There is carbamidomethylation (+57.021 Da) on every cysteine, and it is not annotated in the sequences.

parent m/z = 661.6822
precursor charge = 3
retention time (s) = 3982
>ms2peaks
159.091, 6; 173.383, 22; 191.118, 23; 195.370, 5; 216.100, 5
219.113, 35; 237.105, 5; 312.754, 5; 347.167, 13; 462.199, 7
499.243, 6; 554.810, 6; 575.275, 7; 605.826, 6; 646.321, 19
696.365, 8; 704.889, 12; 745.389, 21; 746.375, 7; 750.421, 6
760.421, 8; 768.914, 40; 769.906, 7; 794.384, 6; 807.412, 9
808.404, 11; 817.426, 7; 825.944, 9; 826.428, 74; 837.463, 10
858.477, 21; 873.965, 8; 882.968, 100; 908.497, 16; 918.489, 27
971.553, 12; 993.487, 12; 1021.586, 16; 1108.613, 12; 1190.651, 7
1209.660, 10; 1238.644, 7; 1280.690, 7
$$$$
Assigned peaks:
y3 +GDR	347.167
y4 +D	462.199
y6 +AL	646.321
y7 +V	745.389
y8 +L	858.477
y9 +L	971.553
y10 +H	1108.613
y10^2	554.810
y11 +T	1209.660
y12 +A	1280.690
y15^2 +GAQ	768.914
y16^2 +D	826.428
y17^2 +L	882.968
y18^2 +A	918.489
b2 +FA	219.113
b6	575.275
b12	1238.644
b14^2 +VA	704.889
y16-18^2	817.426
y17-18^2	873.965
b14-17^2	696.365
a2	191.118
Proposed peptides:
  FALDGAQATHLLVALDGDR: near certain, 99%
Modified residues: none
Elemental formula: C87H139N25O28
Share of listed intensity explained: 72%
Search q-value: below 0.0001
Taxon: Ferrimicrobium acidiphilum
Neutral mass: 1982.025 Da

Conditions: Sample origin: Ferrimicrobium acidiphilum DSM 19497. The proteins were cleaved with trypsin. Peptides were fragmented with HCD and the spectra were recorded on Orbitrap Fusion.